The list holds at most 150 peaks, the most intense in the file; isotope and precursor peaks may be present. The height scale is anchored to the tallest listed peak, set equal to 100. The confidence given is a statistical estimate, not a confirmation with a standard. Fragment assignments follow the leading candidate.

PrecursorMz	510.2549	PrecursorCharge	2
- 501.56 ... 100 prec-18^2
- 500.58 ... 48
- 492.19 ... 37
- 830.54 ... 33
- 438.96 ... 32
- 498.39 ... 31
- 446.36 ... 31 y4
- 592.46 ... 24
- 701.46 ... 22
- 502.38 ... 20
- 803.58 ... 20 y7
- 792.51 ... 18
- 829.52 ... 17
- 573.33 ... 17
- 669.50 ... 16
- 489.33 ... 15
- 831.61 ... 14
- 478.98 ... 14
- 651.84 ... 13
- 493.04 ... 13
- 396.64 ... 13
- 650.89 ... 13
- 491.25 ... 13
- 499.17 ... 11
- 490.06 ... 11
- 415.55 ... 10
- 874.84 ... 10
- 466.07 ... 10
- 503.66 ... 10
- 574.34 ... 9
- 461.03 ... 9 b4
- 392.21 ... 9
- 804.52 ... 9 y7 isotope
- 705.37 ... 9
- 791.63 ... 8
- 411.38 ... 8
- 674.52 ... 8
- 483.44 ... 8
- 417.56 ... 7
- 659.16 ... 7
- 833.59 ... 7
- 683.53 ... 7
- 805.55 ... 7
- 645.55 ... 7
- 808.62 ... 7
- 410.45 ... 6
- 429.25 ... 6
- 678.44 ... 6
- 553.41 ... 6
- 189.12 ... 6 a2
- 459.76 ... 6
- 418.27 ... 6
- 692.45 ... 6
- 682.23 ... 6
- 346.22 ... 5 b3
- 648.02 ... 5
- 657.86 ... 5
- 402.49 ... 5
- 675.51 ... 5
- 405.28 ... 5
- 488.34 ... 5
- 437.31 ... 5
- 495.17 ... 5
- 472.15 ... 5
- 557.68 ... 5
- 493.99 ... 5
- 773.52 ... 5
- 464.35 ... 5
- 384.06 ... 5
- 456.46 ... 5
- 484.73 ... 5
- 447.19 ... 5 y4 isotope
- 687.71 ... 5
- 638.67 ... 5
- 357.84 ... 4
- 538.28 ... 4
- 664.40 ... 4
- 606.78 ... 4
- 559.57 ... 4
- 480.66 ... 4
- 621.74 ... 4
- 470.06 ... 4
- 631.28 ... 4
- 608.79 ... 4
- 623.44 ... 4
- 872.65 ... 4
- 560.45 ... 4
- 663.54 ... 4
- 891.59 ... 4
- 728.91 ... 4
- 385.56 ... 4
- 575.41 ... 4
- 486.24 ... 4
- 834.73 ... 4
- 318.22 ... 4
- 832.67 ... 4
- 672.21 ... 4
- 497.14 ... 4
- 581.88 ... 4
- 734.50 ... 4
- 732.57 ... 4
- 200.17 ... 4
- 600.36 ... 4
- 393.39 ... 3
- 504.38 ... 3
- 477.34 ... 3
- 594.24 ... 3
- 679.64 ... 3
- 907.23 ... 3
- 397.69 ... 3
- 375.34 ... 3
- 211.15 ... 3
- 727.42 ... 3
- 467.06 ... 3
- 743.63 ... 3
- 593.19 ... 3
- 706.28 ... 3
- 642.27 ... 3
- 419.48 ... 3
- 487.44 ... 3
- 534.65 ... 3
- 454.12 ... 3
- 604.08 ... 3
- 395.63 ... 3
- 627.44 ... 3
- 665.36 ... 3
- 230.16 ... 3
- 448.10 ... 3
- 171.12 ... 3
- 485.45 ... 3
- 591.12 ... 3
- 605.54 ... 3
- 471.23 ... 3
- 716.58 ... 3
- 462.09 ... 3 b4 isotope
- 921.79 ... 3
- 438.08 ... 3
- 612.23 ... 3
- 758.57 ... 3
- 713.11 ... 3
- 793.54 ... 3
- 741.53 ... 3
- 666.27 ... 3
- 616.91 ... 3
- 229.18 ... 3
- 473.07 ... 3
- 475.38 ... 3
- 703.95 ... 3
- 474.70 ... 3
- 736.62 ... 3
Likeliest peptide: TDEDLASLR
Certainty: near certain
Modifications: none
Molecular formula: C41H70N12O18
Calculated monoisotopic mass: 1018.4931 Da
Order taken from the database: T1-D2, A6-R9

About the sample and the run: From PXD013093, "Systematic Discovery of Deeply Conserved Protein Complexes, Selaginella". Source species: Selaginella moellendorffii. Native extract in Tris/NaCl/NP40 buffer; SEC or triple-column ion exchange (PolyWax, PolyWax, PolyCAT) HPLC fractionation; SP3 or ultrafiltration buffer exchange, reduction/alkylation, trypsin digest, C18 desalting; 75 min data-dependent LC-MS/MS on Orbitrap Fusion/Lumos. Sample details: run type: fraction series; material: green tissue; extract: native protein extract, size exclusion chromatography; fraction: SEC fraction 03. Proteins were subjected to digestion with trypsin. For these measurements the instrument was Orbitrap Fusion Lumos. Fragments were measured at unit resolution, so match them within 0.5 m/z.